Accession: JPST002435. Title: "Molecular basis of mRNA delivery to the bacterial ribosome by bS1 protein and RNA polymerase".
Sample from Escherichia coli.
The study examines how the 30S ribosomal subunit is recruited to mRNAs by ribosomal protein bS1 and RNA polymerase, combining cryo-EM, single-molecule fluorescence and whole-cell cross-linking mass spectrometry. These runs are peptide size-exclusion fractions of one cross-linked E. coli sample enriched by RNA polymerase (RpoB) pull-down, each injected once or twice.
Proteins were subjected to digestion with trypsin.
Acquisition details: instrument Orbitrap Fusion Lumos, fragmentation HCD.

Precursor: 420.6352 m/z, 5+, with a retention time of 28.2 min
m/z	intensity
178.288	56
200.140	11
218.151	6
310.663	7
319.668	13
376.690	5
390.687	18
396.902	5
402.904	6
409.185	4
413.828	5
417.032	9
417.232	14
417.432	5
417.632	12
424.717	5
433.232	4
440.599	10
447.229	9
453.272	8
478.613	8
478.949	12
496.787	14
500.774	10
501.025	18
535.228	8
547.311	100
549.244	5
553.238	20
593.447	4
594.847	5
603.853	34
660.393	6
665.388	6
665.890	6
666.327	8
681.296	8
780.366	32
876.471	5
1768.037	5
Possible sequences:
1) VDHGGSINILTSHRPSPLAK	0.90
PTMs: none
Calculated monoisotopic mass: 2098.1283 Da
Matched intensity: 68%
Cleavages seen: 9 of 19
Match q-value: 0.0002
From protein: Probable dimethyl sulfoxide reductase chain YnfF (ynfF, P77783)
Residues: 774-793
Organism: Escherichia coli
Order taken from the database: V1-G4, G5-S6, H13-L18, A19-K20
Matched peaks: 200.14 y2-H2O, 218.15 y2, 390.69 b8 2+, 402.90 y11 3+, 409.19 b4, 417.03 precursor-H2O 5+, 417.23 precursor-NH3 5+, 417.43 precursor-NH3 5+ isotope, 417.63 precursor-NH3 5+ 2nd isotope, 440.60 y12 3+, 447.23 b9 2+, 453.27 y8 2+, 478.61 y13 3+, 478.95 y13 3+ isotope, 496.79 y9 2+, 535.23 b6-H2O, 547.31 y10 2+, 553.24 b6, 594.85 y11-H2O 2+, 603.85 y11 2+, 660.39 y12 2+, 666.33 b7, 780.37 b8